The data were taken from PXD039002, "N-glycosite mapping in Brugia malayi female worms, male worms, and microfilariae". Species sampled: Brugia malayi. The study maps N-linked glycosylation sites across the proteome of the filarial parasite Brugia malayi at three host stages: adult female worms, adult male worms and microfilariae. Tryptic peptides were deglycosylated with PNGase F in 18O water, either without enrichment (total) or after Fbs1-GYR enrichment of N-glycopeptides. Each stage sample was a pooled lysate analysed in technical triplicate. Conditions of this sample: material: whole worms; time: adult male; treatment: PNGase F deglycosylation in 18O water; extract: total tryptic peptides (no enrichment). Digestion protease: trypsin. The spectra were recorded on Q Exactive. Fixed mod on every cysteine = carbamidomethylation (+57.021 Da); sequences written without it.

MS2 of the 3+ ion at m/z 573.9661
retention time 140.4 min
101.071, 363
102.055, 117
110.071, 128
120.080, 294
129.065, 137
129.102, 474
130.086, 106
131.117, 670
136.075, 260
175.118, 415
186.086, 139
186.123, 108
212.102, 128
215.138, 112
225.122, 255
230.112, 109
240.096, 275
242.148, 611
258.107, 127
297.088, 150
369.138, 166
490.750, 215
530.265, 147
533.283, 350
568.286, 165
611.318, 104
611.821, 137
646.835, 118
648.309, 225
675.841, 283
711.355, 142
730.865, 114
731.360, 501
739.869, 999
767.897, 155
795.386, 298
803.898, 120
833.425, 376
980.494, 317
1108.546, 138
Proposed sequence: LQQELQFGKDQMVR
P(correct): 0.99
Mods: none
Chemical formula: C74H122N22O23S
Monoisotopic mass: 1718.8774 Da
Precursor error: -0.5 ppm
Intensity explained: 70%
Cleavages seen: 10 of 13
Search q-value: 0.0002
Source protein: Major antigen (Bma-lfi-1.2, A0A4E9EQ38)
Location: 1392-1405
Precursor neutral mass: 1718.876 Da
Order not fixed by the main ion series: G8-K9, Q11-V13
Peak identities:
101.071 Imm-Q
102.055 Imm-E
120.080 Imm-F
175.118 y1
186.123 internal-GK
225.122 b2-NH3
230.112 internal-QE-CO
240.096 internal-QE-H2O
242.148 b2
258.107 internal-QE
490.750 y8 2+
533.283 y4
568.286 p-NH3 3+
611.318 y10 2+
611.821 y10 2+ 13C
648.309 y5
675.841 y11 2+
730.865 y12-H2O 2+
731.360 y12-NH3 2+
739.869 y12 2+
795.386 y13-NH3 2+
803.898 y13 2+
833.425 y7
980.494 y8
1108.546 y9